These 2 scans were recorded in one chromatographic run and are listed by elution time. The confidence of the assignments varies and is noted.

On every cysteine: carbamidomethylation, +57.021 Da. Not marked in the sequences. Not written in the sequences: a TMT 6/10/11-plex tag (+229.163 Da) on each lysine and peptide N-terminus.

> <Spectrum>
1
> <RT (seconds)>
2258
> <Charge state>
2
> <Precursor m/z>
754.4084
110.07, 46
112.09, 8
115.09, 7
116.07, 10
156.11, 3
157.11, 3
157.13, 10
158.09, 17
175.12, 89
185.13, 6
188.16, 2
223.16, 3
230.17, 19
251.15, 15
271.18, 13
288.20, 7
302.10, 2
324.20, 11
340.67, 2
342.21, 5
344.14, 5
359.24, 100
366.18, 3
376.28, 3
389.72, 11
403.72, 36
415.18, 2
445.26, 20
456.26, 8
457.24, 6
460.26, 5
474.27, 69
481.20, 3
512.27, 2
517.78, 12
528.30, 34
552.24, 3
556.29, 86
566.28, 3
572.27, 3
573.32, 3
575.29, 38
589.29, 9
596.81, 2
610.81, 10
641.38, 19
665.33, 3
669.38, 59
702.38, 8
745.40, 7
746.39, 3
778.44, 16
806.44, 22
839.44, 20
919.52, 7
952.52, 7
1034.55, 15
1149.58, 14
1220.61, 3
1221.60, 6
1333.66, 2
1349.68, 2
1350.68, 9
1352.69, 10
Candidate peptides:
* D[-18.0106]TQLHLDDALR (75%)
* DT[-18.0106]QLHLDDALR (10%)
Same sequence; the site is what is uncertain.
Explained peaks for the leading candidate:
| m/z | ion |
|---|---|
| 359.24 | y3 |
| 175.12 | y1 |
| 556.29 | b3 |
| 474.27 | y4 |
| 669.38 | b4 |
| 110.07 | immonium H |
| 575.29 | b8²⁺ |
| 403.72 | b5²⁺ |
| 528.30 | a3 |
| 806.44 | b5 |
| 839.44 | y7 |
| 641.38 | a4 |
| 230.17 | tag ion |
| 158.09 | y1-NH3 |
| 778.44 | a5 |
| 1034.55 | b7 |
| 251.15 | internal-LH |
| 1149.58 | b8 |
| 271.18 | y2-NH3 |
| 517.78 | b7²⁺ |
| 157.13 | internal-AL-CO |
| 610.81 | b9²⁺ |
| 589.29 | y5 |
| 456.26 | y4-H2O |
| 112.09 | immonium R-NH3 |
| 702.38 | y6 |
| 919.52 | b6 |
| 288.20 | y2 |
| 745.40 | prec-H2O²⁺ |
| 952.52 | y8 |
| 457.24 | y4-NH3 |
| 185.13 | internal-AL |
| 342.21 | y3-NH3 |
| 460.26 | b6²⁺ |
| 344.14 | internal-LDD |
| 366.18 | internal-HLD |
| 223.16 | internal-LH-CO |
| 572.27 | y5-NH3 |
| 1220.61 | b9 |
| 566.28 | b8-H2O²⁺ |
| 157.11 | y1-H2O |
| 481.20 | internal-HLDD |
| 302.10 | internal-DDA |
| 415.18 | internal-LDDA |

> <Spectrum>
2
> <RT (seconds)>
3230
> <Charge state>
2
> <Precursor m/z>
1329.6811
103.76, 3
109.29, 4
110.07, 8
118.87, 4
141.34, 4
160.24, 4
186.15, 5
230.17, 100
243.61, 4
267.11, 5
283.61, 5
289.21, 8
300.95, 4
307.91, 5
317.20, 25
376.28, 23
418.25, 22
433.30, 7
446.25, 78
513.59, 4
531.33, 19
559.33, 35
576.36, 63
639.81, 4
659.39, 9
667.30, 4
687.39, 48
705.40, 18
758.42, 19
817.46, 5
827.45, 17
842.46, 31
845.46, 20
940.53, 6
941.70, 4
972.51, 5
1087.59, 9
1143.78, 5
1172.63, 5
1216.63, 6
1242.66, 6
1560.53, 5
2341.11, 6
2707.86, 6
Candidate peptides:
* SELQASLEEAEASLEHEE[+14.0157]GK (85%)
Explained peaks:
| m/z | ion |
|---|---|
| 230.17 | tag ion |
| 446.25 | b2 |
| 576.36 | y3 |
| 687.39 | b4 |
| 559.33 | b3 |
| 842.46 | y5 |
| 317.20 | b1 |
| 376.28 | y1 |
| 418.25 | a2 |
| 845.46 | b6 |
| 758.42 | b5 |
| 531.33 | a3 |
| 705.40 | y4 |
| 827.45 | b6-H2O |
| 1087.59 | b8 |
| 659.39 | a4 |
| 110.07 | immonium H |
| 289.21 | a1 |
| 433.30 | y2 |
| 1216.63 | b9 |
| 940.53 | b7-H2O |
| 1242.66 | y9 |
| 817.46 | a6 |
| 267.11 | internal-EH |

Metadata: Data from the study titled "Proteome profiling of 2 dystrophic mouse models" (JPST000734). The specimen is from Mus musculus. Recorded for this sample: strain: C57BL/6 background; material: tibialis anterior muscle; health: mixed: healthy and Duchenne muscular dystrophy models; time: 80 weeks of age; multiplexed genotypes: wild type, mdx, mdx52 (3 mice each); fraction: IEF fraction 31. Proteins were digested with trypsin. These are HCD spectra acquired on Q Exactive.